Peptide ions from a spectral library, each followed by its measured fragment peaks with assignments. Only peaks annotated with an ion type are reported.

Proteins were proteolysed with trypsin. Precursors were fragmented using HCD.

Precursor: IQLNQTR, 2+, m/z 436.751
86.095   600 immonium L/I
87.054   25 immonium N
101.071   23 immonium Q
175.118   154 y1+
214.154   42 a2+
225.122   141 b2-NH3+
228.133   26 int LN
242.148   232 b2+
276.165   52 y2+
371.203   172 y6-H2O++
387.199   40 y3-NH3+
404.222   62 y3+
501.236   31 y4-NH3+
518.267   289 y4+
614.326   19 y5-NH3+
631.352   999 y5+
741.407   26 y6-H2O+
742.385   197 y6-NH3+
759.412   269 y6+
Probability correct: 0.99

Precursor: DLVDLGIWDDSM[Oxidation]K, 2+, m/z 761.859
147.112   38 y1+
201.123   944 a2+
229.118   999 b2+
317.184   56 y3-CH4SO+
328.187   218 b3+
381.182   108 y3+
385.207   52 int VDLG
432.208   102 y4-CH4SO+
443.213   355 b4+
496.212   191 y4+
556.306   66 b5+
611.240   206 y5+
733.317   307 y6-CH4SO+
779.306   72 y6-H2O+
797.314   528 y6+
846.397   134 y7-CH4SO+
903.420   492 y8-CH4SO+
910.400   147 y7+
967.421   673 y8+
1016.510   151 y9-CH4SO+
1080.490   204 y9+
1131.535   242 y10-CH4SO+
1195.530   372 y10+
1294.620   91 y11+
Probability correct: 0.99